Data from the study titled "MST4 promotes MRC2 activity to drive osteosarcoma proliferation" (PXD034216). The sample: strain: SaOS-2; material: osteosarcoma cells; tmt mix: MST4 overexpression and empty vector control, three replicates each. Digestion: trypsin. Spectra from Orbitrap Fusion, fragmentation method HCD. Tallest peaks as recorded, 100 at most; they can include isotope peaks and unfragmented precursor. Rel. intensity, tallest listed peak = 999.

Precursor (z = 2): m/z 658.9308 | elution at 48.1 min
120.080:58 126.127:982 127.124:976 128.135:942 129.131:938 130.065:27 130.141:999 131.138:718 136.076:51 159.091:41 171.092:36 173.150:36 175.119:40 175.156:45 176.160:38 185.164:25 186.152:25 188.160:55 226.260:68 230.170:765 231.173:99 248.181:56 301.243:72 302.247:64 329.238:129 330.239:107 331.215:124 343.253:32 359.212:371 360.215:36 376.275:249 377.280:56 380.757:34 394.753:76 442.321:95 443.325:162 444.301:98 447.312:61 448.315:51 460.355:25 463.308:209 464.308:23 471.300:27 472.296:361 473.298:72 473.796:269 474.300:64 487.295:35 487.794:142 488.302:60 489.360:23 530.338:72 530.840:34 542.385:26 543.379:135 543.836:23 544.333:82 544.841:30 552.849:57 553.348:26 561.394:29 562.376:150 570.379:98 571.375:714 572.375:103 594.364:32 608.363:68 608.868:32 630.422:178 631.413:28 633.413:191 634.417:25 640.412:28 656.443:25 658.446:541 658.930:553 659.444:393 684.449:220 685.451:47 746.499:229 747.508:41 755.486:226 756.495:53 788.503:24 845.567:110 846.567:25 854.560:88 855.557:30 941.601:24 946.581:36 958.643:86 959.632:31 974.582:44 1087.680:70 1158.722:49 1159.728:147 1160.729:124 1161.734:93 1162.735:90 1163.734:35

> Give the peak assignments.
y1 +K[TMT6plex] = 376.275, y2 +S = 463.308, y3 +V = 562.376, y4 +A = 633.413, y5 +L = 746.499, y6 +V = 845.567, y7 +L = 958.643, b1 +[TMT6plex]-E = 359.212, b2 +L = 472.296, b4 +VL = 684.449, b5 +A = 755.486, b6 +V = 854.560, a1 = 331.215, a2 = 444.301, parent^2 = 658.930, whole tag = 230.170, tag reporter = 126.127, tag reporter = 127.124, tag reporter = 128.135, tag reporter = 129.131, tag reporter = 130.141, tag reporter = 131.138, whole tag+i = 231.173, b1+i = 360.215, y1+i = 377.280, y2+i = 464.308, b2+i = 473.298, y4+i = 634.417, b4+i = 685.451, y5+i = 747.508, b5+i = 756.495, y6+i = 846.567, b6+i = 855.557

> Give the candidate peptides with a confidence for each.
[TMT6plex]-ELVLAVSK[TMT6plex] (prob. 99%)

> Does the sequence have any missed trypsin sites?
No missed cleavages.

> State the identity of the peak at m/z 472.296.
m/z 472.296 is identified as b2, representing the first 2 residues (EL), charge 1+.